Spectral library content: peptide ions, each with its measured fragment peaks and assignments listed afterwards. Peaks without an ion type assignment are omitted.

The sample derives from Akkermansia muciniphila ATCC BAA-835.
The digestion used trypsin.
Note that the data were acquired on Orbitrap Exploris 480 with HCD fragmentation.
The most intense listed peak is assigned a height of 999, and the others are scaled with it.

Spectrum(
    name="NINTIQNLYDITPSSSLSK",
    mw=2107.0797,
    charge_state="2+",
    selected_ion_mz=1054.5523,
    m_z=[129.102, 198.088, 200.139, 216.098, 228.134, 234.144, 311.171, 329.181, 342.177, 347.230, 356.190, 425.214, 434.261, 443.224, 457.241, 521.288, 528.317, 538.299, 556.308, 608.323, 666.355, 667.345, 684.368, 687.364, 705.377, 781.384, 788.416, 798.413, 806.425, 893.479, 894.467, 911.493, 919.509, 1034.536, 1045.546, 1046.032, 1057.533, 1197.599, 1310.681, 1424.729, 1535.762, 1552.782, 1665.868, 1766.903],
    height=[35, 48, 265, 123, 290, 78, 92, 50, 130, 33, 45, 351, 76, 350, 33, 85, 43, 224, 90, 47, 39, 80, 93, 39, 999, 89, 39, 60, 598, 27, 91, 113, 199, 383, 55, 36, 32, 605, 203, 310, 192, 298, 71, 47],
    assignment=["y1-H2O", "internal NT-H2O", "a2", "internal NT", "b2", "y2", "internal INT-H2O", "internal INT", "b3", "y3", "internal IQN", "b4-H2O", "y4", "b4", "internal NTIQ", "y5", "a5", "b5-H2O", "b5", "y6", "b6-H2O", "b6-NH3", "b6", "y7-H2O", "y7", "b7-NH3", "y8-H2O", "b7", "y8", "b8-H2O", "b8-NH3", "b8", "y9", "y10", "prec-H2O++", "prec-NH3++", "b9-NH3", "y11", "y12", "y13", "y14-NH3", "y14", "y15", "y16"]
)
ID confidence: very strong

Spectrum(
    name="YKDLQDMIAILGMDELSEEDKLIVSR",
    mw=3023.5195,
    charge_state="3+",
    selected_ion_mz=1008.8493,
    m_z=[136.075, 175.119, 262.152, 292.165, 361.222, 407.194, 474.302, 520.276, 587.390, 648.332, 715.478, 763.365, 830.505, 860.927, 894.410, 917.473, 959.542, 974.014, 1078.527, 1088.591, 1175.624, 1191.596, 1286.659, 1288.704, 1304.686, 1532.810, 1533.807, 1720.851, 1721.854],
    height=[312, 256, 282, 531, 367, 347, 305, 243, 230, 205, 219, 271, 197, 248, 200, 446, 227, 219, 401, 297, 999, 382, 353, 408, 224, 266, 309, 220, 288],
    assignment=["imm(Y)", "y1", "y2", "b2", "y3", "b3", "y4", "b4", "y5", "b5", "y6", "b6", "y7", "y15++", "b7", "y16++", "y8", "y17++", "b9", "y9", "y10", "b10", "b11-H2O", "y11", "b11", "y13", "y13 13C", "y15", "y15 13C"]
)
ID confidence: very strong

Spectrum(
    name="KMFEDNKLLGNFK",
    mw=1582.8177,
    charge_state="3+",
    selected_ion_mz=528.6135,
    m_z=[101.107, 104.053, 120.081, 129.102, 130.086, 147.113, 171.113, 243.116, 243.146, 249.123, 251.121, 260.144, 277.118, 279.116, 285.157, 294.181, 392.143, 407.211, 408.223, 410.259, 438.703, 458.763, 465.246, 467.280, 494.754, 503.756, 522.939, 536.252, 578.329, 589.319, 634.257, 651.280, 654.335, 662.849, 663.351, 691.414, 719.362, 719.857, 728.367, 748.294, 765.325, 819.508, 876.401, 893.415, 933.554, 1048.577, 1177.618],
    height=[56, 87, 251, 999, 79, 159, 62, 43, 39, 46, 145, 52, 61, 63, 75, 133, 48, 52, 49, 35, 49, 36, 391, 133, 49, 57, 101, 47, 729, 54, 66, 176, 70, 193, 200, 488, 39, 76, 222, 65, 60, 42, 42, 101, 36, 66, 52],
    assignment=["a1", "imm(M)", "imm(F)", "y1-H2O", "y1-NH3", "y1", "internal LG", "b2-NH3", "internal NK", "internal FE-CO", "internal MF-CO", "b2", "internal FE", "internal MF", "internal LGN", "y2", "internal FED", "b3", "y3", "y7++", "b7-NH3++", "y8-NH3++", "y4", "y8++", "b8-H2O++", "b8++", "prec-NH3+++", "b4", "y5", "y10++", "b5-NH3", "b5", "y11-NH3++", "y11++", "y11++ 13C", "y6", "b12++", "y12-NH3++", "y12++", "b6-NH3", "b6", "y7", "b7-NH3", "b7", "y8", "y9", "y10"]
)
ID confidence: very strong